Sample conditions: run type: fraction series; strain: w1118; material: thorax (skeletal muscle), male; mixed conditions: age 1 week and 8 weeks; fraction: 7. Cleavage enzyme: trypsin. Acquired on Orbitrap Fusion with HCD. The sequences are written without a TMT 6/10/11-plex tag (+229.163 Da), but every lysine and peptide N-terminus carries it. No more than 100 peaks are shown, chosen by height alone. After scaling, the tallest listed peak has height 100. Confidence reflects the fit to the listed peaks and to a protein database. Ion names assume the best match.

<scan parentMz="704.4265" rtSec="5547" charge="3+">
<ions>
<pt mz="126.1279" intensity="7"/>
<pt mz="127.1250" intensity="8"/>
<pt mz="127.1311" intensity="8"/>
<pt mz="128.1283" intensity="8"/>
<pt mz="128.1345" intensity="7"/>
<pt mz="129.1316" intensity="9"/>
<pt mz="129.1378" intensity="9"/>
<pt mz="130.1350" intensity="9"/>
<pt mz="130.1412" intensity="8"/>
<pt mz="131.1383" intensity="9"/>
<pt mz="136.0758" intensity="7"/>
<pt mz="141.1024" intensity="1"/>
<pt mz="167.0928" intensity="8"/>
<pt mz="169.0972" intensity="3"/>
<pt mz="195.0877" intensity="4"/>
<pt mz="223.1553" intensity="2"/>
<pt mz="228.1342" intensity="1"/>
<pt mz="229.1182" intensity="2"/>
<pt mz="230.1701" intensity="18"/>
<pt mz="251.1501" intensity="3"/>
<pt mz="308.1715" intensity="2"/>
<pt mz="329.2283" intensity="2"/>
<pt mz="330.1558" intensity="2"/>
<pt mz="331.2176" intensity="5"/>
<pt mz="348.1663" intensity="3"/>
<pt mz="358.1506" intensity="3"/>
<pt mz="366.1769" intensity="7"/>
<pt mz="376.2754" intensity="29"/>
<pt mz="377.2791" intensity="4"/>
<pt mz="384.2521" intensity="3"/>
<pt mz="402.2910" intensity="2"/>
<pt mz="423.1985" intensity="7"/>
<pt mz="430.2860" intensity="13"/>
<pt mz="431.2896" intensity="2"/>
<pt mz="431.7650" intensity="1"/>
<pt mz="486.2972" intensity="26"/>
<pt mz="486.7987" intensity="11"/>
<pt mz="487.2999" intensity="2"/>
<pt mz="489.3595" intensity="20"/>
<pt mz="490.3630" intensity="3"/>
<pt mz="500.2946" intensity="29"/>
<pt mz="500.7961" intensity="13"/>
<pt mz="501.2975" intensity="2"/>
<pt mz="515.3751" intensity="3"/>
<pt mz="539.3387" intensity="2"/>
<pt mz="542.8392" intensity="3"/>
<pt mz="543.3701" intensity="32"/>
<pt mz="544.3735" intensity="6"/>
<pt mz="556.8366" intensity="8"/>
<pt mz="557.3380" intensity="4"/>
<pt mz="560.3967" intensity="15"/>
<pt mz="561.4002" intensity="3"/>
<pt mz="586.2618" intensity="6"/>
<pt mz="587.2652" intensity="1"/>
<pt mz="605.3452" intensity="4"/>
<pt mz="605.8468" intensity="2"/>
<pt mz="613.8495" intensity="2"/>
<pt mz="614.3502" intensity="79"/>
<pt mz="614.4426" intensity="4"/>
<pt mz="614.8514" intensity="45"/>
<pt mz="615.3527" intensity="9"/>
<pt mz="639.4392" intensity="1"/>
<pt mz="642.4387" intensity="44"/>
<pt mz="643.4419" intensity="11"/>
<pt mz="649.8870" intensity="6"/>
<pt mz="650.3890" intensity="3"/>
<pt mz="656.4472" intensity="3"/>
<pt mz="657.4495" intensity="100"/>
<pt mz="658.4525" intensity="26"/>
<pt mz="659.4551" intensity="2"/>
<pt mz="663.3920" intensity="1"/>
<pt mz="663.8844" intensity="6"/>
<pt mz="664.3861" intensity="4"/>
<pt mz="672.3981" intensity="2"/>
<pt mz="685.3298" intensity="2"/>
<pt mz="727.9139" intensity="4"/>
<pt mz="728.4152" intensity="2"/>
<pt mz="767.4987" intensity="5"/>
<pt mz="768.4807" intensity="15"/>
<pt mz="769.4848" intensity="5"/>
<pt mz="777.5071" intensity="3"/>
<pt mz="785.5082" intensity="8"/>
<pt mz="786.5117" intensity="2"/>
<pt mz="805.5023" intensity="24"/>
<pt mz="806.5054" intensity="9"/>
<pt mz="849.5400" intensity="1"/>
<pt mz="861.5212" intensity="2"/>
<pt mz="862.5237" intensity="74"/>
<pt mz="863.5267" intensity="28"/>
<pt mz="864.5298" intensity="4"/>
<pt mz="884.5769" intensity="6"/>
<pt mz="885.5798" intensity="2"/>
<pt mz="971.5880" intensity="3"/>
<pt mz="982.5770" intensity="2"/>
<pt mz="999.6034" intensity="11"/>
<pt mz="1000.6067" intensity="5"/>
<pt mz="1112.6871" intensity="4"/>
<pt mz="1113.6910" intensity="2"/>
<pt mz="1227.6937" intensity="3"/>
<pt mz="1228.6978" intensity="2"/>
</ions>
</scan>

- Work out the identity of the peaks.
  y1 +K (376.28); y2 +L (489.36); y3 +A (560.40); y4 +P (657.45); y4^2 (329.23); y5 +Q (785.51); y6 +V (884.58); y7 +D (999.60); b1 +T (331.22); b2 +V (430.29); b3 +L (543.37); b4 +V (642.44); b5 +Y (805.50); b6 +G (862.52); b7^2 +H (500.29); b8^2 +L (556.84); b9 +D (1227.69); b9^2 (614.35); b10^2 +V (663.88); b11^2 +Q (727.91); y4-18 (639.44); y5-17 (768.48); y7-17 (982.58); b9-18^2 (605.35); a2 (402.29); a3 (515.38); a4 (614.44); a5 (777.51); internal PA-28 (141.10); internal GH-28 (167.09); internal PA (169.10); internal GH (195.09); internal HL-28 (223.16); internal VQ (228.13); internal LD (229.12); internal HL (251.15); internal GHL (308.17); internal YGH (358.15); internal HLD (366.18); internal GHLD (423.20); immonium Y (136.08); whole tag (230.17); reporter (126.13); reporter (127.13); reporter (127.13); reporter (128.13); reporter (128.13); reporter (129.13); reporter (129.14); reporter (130.14); reporter (130.14); reporter (131.14); y1 iso1 (377.28); b2 iso1 (431.29); y2 iso1 (490.36); b7^2 iso1 (500.80); b7^2 iso2 (501.30); b3 iso1 (544.37); b8^2 iso1 (557.34); y3 iso1 (561.40); b9-18^2 iso1 (605.85); b9^2 iso1 (614.85); b9^2 iso2 (615.35); b4 iso1 (643.44); y4 iso1 (658.45); y4 iso2 (659.46); b10^2 iso1 (664.39); b11^2 iso1 (728.42); y5-17 iso1 (769.48); y5 iso1 (786.51); b5 iso1 (806.51); b6 iso1 (863.53); b6 iso2 (864.53); y6 iso1 (885.58); y7 iso1 (1000.61); b9 iso1 (1228.70)

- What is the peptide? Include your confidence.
  TVLVYGHLDVQPALK (0.99)

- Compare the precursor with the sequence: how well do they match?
  The calculated m/z equals 704.4258; accordingly, the error equals +1.0 ppm.

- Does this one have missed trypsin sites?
  None present.

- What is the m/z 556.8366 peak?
  The annotation at m/z 556.8366 is b8^2, which stands for the first 8 residues (TVLVYGHL), charge 2+.